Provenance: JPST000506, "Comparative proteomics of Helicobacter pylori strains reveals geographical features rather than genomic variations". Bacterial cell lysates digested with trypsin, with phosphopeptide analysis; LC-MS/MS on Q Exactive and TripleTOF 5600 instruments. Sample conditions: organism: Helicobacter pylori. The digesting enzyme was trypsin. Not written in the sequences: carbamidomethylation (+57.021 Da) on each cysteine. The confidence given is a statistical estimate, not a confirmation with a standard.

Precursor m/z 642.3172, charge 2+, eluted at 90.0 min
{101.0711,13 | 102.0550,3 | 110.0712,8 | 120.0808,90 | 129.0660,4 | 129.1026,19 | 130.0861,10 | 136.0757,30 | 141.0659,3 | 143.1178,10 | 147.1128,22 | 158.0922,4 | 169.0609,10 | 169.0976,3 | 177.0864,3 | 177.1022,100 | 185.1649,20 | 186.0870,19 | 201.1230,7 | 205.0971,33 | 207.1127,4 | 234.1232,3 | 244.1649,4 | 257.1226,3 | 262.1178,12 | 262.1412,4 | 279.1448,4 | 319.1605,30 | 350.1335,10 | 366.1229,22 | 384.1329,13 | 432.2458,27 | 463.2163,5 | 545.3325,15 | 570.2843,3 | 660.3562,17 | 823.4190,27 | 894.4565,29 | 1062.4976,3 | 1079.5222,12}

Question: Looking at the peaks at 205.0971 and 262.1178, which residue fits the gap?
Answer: The gap comes to 57.0207. The residue that fits is glycine (G), residue mass 57.0215.

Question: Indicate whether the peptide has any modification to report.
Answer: No modifications to list.

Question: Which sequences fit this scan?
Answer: GFGQAYDILGDK
Certainty: 99%

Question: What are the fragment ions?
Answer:
177.1022,a2
120.0808,imm. F
205.0971,b2
319.1605,y3
136.0757,imm. Y
894.4565,y8
823.4190,y7
432.2458,y4
147.1128,y1
186.0870,GQ internal
129.1026,y1-H2O
660.3562,y6
545.3325,y5
101.0711,imm. Q
262.1178,b3
130.0861,y1-NH3
350.1335,AYD internal
463.2163,AYDI internal
262.1412,y2
158.0922,GQ-CO internal
234.1232,a3
257.1226,GQA internal

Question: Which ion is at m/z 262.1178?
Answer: m/z 262.1178: b3, the first 3 residues (GFG), charge 1+.